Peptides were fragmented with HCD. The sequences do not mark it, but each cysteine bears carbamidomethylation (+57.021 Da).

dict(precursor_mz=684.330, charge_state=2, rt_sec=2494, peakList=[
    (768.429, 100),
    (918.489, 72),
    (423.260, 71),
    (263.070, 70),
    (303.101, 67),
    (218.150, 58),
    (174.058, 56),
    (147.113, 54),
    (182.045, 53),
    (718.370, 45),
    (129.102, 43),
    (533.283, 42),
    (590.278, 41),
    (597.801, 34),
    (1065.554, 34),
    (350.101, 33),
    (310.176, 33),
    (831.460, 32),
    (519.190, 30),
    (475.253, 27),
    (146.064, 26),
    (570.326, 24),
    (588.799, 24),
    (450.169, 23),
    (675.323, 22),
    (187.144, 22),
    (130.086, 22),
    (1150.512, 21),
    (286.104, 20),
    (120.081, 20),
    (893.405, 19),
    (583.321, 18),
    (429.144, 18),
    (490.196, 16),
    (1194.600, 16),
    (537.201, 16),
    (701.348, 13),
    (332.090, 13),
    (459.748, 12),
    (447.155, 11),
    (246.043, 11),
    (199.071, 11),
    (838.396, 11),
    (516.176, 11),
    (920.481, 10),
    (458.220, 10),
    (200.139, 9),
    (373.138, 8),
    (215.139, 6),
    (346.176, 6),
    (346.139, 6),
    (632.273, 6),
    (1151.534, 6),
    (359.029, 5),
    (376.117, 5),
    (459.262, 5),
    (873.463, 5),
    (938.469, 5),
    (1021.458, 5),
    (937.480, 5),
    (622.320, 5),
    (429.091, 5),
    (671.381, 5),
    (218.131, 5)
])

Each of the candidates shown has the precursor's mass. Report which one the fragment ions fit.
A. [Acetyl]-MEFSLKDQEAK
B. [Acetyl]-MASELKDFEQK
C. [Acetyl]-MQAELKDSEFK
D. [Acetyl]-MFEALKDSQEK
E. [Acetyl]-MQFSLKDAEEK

[Acetyl]-MEFSLKDQEAK (A).

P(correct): 99%
Marked peaks:
ion	m/z
imm(F)	120.081
y1-H2O	129.102
y1-NH3	130.086
a1	146.064
y1	147.113
b1	174.058
y2-H2O	200.139
y2	218.150
b2	303.101
int(DQE)	373.138
b3	450.169
y4-NH3	458.220
y8^2+	459.748
y4	475.253
b4-H2O	519.190
y9^2+	533.283
b4	537.201
y10-H2O^2+	588.799
y5	590.278
y10^2+	597.801
b5-H2O	632.273
parent-H2O^2+	675.323
y6-NH3	701.348
y6	718.370
y7	831.460
b7	893.405
y8	918.489
b8	1021.458
y9	1065.554
b9	1150.512
y10	1194.600